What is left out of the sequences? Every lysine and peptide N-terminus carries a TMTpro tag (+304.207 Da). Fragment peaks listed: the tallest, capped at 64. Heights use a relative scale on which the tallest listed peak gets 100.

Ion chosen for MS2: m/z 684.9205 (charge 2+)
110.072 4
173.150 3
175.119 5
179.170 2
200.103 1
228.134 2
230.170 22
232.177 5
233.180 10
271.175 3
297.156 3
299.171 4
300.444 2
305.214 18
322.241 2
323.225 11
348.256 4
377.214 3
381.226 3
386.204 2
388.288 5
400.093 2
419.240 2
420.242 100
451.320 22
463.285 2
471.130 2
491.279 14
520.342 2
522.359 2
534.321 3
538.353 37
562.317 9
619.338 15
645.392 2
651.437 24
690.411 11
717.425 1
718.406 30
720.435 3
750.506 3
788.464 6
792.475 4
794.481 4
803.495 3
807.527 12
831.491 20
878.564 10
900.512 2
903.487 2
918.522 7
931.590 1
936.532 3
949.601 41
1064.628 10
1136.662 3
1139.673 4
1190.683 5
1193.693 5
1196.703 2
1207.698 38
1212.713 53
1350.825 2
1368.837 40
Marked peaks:
y1 +K	451.320
y2 +S	538.353
y3 +I	651.437
y4 +V	750.506
y5 +G	807.527
y6 +A	878.564
y7 +A	949.601
b1 +N(deam)	420.242
b2 +A	491.279
b3 +A	562.317
b4 +G	619.338
b5 +V	718.406
b6 +I	831.491
b7 +S	918.522
y2-H2O	520.342
y7-H2O	931.590
b7-H2O	900.512
a2	463.285
a3	534.321
a5	690.411
a6	803.495
precursor	1368.837
AAG internal	200.103
AGV internal	228.134
AAGV internal	299.171
cleaved tag	305.214
Best hit: N(deam)AAGVISK - 0.99
Monoisotopic mass: 1367.8270 Da | Explained intensity: 64% | Backbone bonds with an ion: 7 of 7 | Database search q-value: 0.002 | Source protein: Titin (TTN, Q8WZ42) | Protein positions: 29947-29954 | Taxon: Homo sapiens

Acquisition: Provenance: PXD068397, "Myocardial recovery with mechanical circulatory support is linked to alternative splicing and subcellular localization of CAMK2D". The material is from Homo sapiens. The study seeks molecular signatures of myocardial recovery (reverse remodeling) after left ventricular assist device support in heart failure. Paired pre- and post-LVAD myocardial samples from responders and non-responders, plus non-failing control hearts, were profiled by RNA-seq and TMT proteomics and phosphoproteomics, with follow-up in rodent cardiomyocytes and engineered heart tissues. Digestion: trypsin. Mass spectrometer used: Q Exactive HF-X. Fragment m/z values are singly charged equivalents where a charge could be assigned, and as recorded otherwise.